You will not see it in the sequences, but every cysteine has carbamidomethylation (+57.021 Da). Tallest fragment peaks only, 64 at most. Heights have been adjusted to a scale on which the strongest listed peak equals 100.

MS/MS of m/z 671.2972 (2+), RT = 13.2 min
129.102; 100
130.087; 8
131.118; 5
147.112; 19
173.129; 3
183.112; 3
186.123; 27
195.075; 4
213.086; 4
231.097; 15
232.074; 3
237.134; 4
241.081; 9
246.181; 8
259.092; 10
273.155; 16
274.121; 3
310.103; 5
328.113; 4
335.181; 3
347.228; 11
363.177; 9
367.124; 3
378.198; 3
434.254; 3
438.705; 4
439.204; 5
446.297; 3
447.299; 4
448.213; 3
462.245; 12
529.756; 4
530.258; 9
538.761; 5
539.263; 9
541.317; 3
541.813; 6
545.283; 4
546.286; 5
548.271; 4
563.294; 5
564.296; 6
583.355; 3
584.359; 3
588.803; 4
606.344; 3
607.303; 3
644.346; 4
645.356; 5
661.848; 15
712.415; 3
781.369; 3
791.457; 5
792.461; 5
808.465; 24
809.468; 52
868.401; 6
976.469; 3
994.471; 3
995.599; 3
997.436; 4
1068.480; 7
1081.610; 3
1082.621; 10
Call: ICAESSSTQSSGK 0.90
Modified residues: only the fixed ones
Chemical formula: C51H88N16O24S
Theoretical neutral mass: 1340.5878 Da
Intensity explained: 36%
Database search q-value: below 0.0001
Protein: tRNA (cytosine(38)-C(5))-methyltransferase (Trdmt1, O55055)
Precursor neutral mass: 1340.580 Da
Order not fixed by the main ion series: I1-C2, T8-Q9, S10-G12
Peak annotations:
| m/z | ion |
|---|---|
| 129.102 | y1-H2O+ |
| 130.087 | y1-NH3+ |
| 147.112 | y1+ |
| 186.123 | y2-H2O+ |
| 273.155 | y3-H2O+ |
| 274.121 | b2+ |
| 378.198 | y4+ |
| 607.303 | y6+ |
| 781.369 | y8+ |
| 868.401 | y9+ |
| 997.436 | y10+ |
| 1068.480 | y11+ |
Looks chimeric with: EESGKPGAHVTVK (2+), giving y2+ 246.181, b2+ 259.092, y3+ 347.228, y4+ 446.297, y5+ 583.355, y8+ 808.465

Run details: This sample is of Mus musculus origin. Recorded for this sample: material: male germ cells; time: round spermatids; fraction: fraction 1. The peptides result from digestion with trypsin. Peptides were fragmented with HCD and the spectra were recorded on Q Exactive HF.